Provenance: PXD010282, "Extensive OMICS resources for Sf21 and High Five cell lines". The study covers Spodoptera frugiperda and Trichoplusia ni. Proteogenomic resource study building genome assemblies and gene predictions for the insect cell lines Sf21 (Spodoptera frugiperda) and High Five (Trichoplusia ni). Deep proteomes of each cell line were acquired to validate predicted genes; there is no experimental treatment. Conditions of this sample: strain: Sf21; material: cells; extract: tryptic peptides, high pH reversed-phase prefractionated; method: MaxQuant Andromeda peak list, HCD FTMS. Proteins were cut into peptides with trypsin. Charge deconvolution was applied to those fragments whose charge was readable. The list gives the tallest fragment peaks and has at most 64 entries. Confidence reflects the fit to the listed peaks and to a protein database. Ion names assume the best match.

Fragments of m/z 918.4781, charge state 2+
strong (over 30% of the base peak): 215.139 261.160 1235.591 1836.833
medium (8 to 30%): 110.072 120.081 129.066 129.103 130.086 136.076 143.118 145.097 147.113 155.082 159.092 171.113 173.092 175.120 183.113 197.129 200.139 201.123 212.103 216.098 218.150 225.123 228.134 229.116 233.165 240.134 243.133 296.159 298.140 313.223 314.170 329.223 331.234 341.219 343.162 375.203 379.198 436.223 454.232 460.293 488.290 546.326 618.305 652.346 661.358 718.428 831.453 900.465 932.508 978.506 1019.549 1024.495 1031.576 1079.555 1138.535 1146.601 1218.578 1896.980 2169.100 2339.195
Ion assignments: -
Possible peptides: unknown
Precursor neutral mass: 1834.942 Da